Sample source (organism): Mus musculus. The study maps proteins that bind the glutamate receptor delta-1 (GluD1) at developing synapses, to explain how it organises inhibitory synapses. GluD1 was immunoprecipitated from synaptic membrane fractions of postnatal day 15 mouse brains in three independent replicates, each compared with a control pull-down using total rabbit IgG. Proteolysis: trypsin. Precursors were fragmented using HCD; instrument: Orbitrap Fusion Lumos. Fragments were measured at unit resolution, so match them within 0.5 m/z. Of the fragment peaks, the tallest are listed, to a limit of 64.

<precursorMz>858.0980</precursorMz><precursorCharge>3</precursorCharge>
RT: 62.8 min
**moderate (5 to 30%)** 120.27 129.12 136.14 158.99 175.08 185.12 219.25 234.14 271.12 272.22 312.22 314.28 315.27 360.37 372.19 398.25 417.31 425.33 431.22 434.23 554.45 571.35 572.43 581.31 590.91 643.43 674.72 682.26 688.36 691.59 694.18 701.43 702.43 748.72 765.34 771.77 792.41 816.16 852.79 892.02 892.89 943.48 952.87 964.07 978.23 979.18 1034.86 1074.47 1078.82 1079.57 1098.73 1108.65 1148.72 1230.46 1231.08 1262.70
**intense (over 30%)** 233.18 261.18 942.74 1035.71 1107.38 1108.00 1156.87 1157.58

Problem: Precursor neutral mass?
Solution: Neutral mass: 2571.272 Da; formula: (m/z − 1.00728) × 3.

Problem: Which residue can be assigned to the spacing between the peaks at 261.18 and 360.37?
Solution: The gap equals 99.19 and corresponds to valine (V), which has a residue mass of 99.07.

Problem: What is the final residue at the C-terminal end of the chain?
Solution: R = arginine.

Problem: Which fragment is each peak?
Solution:
y1 175.08
y6 701.43
y7 816.16
y12(2+) 748.72
y15(2+) 892.02
y16(2+) 942.74
y17(2+) 978.23
y18(2+) 1034.86
y19(2+) 1078.82
y20(2+) 1107.38
y21(2+) 1156.87
y21(3+) 771.77
y22(2+) 1230.46
b2 261.18
b3 360.37
b4 417.31
a2 233.18
immonium F 120.27
immonium W 158.99

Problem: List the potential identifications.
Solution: IFVGSNATGTELRHWSDMLANPR, very high, 99%